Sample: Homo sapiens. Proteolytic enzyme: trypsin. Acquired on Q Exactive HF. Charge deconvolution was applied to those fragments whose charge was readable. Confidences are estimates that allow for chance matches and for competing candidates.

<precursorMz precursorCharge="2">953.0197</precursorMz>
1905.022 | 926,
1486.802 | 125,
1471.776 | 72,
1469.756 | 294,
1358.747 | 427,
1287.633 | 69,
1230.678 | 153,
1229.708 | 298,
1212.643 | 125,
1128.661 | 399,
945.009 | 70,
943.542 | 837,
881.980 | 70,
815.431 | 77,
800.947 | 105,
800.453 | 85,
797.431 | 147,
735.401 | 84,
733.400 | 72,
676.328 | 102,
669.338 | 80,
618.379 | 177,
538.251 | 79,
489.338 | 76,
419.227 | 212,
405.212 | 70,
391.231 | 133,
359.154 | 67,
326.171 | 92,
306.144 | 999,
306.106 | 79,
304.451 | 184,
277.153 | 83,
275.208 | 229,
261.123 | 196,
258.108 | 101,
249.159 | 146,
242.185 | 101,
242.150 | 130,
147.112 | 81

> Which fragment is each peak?
147.112 y1, 275.208 y2, 489.338 y4, 618.379 y5, 733.400 y6, 943.542 y8, 1128.661 y10, 1229.708 y11, 1358.747 y12, 1486.802 y13, 800.453 y14++, 881.980 y15++, 306.144 b3, 419.227 b4, 676.328 b6, 735.401 y13-NH3++, 391.231 a4, 1905.022 precursor, 242.150 internal LQ, 242.185 internal LK, 249.159 internal YL-CO, 258.108 internal QE, 277.153 internal YL, 326.171 internal PLD, 359.154 internal QET, 405.212 internal YLQ, 669.338 internal PLDETL

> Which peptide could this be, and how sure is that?
AAYLQETGKPLDETLKK
Assignment confidence: 99%
Other contenders: nothing close